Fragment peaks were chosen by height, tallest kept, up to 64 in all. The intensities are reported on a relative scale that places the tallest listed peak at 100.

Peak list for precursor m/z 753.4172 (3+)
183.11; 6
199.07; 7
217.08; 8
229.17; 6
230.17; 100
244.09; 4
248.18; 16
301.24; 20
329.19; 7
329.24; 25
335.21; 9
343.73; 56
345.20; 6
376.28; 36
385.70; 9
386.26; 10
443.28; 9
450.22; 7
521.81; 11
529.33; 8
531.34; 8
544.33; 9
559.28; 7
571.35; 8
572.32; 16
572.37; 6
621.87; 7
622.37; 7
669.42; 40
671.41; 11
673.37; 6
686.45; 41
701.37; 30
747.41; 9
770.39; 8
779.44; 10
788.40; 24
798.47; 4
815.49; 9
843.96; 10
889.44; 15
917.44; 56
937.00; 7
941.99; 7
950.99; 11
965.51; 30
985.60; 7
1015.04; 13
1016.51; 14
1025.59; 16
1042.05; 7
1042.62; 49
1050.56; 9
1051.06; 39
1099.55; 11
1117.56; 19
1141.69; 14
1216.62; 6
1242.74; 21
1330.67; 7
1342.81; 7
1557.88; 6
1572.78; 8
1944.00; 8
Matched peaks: 230.17 -> whole tag; 917.44 -> b7; 343.73 -> y4++; 1042.62 -> y8; 686.45 -> y4; 669.42 -> y4-NH3; 376.28 -> y1; 965.51 -> y17++; 701.37 -> b5; 329.24 -> b1; 788.40 -> b6; 1242.74 -> y10; 301.24 -> a1; 1117.56 -> b9; 572.32 -> b4; 1025.59 -> y8-NH3; 889.44 -> a7; 1016.51 -> b8; 1141.69 -> y9; 521.81 -> y8++; 1099.55 -> b9-H2O; 671.41 -> y11++; 779.44 -> y13++; 843.96 -> y14++; 386.26 -> b2; 544.33 -> a4; 815.49 -> y5; 335.21 -> y4-NH3++; 443.28 -> b3; 747.41 -> parent-H2O+++; 770.39 -> b6-H2O; 217.08 -> int. ES; 1572.78 -> b14; 571.35 -> y9++; 622.37 -> y10++ iso1; 937.00 -> y16++; 985.60 -> y7; 199.07 -> int. ES-H2O; 621.87 -> y10++; 941.99 -> b17++; 1330.67 -> b12; 1557.88 -> y13; 1216.62 -> b10; 673.37 -> a5; 572.37 -> y3-NH3; 244.09 -> int. GGE; 798.47 -> y5-NH3
Rank 1: [+229.1629]-VGGEESEVTVGGLEPGRK[+229.1629] (almost certain, 99%)
Elemental formula: C91[13C]8H166N24[15N]2O33 | Monoisotopic mass: 2257.2320 Da | Matched intensity: 83% | Bonds covered: 15 of 17 | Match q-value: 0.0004 | Species: Homo sapiens | Neutral mass: 2257.230 Da

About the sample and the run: The sample material stems from Homo sapiens. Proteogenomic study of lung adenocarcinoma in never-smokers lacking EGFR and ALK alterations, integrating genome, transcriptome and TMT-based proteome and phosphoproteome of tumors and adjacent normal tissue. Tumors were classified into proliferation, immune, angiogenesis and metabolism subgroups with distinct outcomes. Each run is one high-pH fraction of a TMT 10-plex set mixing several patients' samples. Experimental condition: material: lung tissue; clinical group: never-smoker lung adenocarcinoma without EGFR or ALK alteration; extract: tryptic peptides, high-pH reversed-phase fraction, global proteome; fraction: 2. Peptides were generated by digestion with trypsin. Setup: Q Exactive, HCD.